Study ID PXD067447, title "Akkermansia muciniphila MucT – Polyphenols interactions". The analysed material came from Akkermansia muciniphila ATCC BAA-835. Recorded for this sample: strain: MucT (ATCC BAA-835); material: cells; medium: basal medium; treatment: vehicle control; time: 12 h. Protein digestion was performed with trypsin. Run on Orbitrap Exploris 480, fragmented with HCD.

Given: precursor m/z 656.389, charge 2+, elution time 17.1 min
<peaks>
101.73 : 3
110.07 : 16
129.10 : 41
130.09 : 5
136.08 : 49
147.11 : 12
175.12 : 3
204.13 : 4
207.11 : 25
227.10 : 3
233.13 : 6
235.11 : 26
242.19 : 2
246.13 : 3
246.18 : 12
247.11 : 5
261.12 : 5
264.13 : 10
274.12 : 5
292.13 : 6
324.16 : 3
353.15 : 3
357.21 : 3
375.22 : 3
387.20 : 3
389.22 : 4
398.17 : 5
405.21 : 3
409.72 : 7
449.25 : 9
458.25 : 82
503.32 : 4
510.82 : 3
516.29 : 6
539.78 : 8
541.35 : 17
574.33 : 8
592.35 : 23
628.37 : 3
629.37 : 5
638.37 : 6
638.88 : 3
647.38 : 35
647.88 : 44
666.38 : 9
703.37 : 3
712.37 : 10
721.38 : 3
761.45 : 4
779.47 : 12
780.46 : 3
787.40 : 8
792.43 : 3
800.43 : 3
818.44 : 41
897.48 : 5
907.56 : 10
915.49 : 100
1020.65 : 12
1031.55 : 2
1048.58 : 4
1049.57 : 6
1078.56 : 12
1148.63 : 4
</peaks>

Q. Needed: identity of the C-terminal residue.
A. That is lysine (K).

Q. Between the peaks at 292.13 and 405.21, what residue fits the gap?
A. Between the peaks lies a gap of 113.08, matching leucine or isoleucine (L/I), for which the residue mass is 113.08.

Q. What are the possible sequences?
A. QYLKLYKEVK - 99%

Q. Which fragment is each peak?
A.
m/z 129.10: y1-H2O
m/z 130.09: y1-NH3
m/z 136.08: imm. Y
m/z 147.11: y1
m/z 246.18: y2
m/z 264.13: a2
m/z 274.12: b2-H2O
m/z 292.13: b2
m/z 357.21: y3-H2O
m/z 375.22: y3
m/z 387.20: b3-H2O
m/z 405.21: b3
m/z 503.32: y4
m/z 510.82: y8^2
m/z 516.29: b4-NH3
m/z 574.33: b9-H2O^2
m/z 629.37: b5-NH3
m/z 647.38: precursor-H2O^2
m/z 647.88: precursor-NH3^2
m/z 666.38: y5
m/z 761.45: y6-H2O
m/z 779.47: y6
m/z 792.43: b6-NH3
m/z 907.56: y7
m/z 1020.65: y8
m/z 1048.58: b8-H2O
m/z 1049.57: b8-NH3
m/z 1148.63: b9-NH3
Probably mixed in: AYYPPEPYKGK/2 at m/z 656.83, with y2 204.13, b2 235.11, b3 398.17, y5 592.35, y6 721.38, y7 818.44, y8 915.49, y9 1078.56